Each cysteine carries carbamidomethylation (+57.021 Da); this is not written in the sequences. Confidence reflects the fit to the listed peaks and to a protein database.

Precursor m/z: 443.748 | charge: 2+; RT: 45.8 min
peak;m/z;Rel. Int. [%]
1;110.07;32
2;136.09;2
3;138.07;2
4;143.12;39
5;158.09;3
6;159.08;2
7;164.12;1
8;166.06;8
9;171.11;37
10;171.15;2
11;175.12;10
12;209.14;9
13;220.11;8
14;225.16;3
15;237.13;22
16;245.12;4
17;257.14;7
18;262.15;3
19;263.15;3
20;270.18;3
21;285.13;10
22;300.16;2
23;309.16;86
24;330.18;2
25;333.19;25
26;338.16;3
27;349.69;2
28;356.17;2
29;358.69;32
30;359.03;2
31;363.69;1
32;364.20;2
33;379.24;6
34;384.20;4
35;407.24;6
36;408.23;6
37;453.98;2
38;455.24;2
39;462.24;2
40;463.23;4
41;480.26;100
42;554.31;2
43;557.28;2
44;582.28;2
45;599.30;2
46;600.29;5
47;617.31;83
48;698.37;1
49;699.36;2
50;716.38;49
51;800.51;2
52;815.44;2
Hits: {"AVVHFASR": 0.99}
Modified residues: none
Formula: C40H63N13O10
Cleavages seen: 7 of 7
Protein's organism: Homo sapiens
Precursor neutral mass: 885.481 Da
Order not fixed by the main ion series: none
Assigned peaks: 110.07 (imm H), 143.12 (a2), 158.09 (y1-NH3), 159.08 (internal-AS), 171.11 (b2), 175.12 (y1), 209.14 (internal-VH-CO), 237.13 (internal-VH), 245.12 (y2-NH3), 257.14 (internal-HF-CO), 262.15 (y2), 270.18 (b3), 285.13 (internal-HF), 300.16 (y5-H2O²⁺), 309.16 (y5²⁺), 333.19 (y3), 349.69 (y6-H2O²⁺), 356.17 (internal-HFA), 358.69 (y6²⁺), 379.24 (a4), 384.20 (internal-VHF), 407.24 (b4), 408.23 (y7²⁺), 455.24 (internal-VHFA), 462.24 (y4-H2O), 463.23 (y4-NH3), 480.26 (y4), 554.31 (b5), 599.30 (y5-H2O), 600.29 (y5-NH3), 617.31 (y5), 698.37 (y6-H2O), 699.36 (y6-NH3), 716.38 (y6), 815.44 (y7)

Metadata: Taxon: Homo sapiens. Tandem mass spectra were obtained by HCD.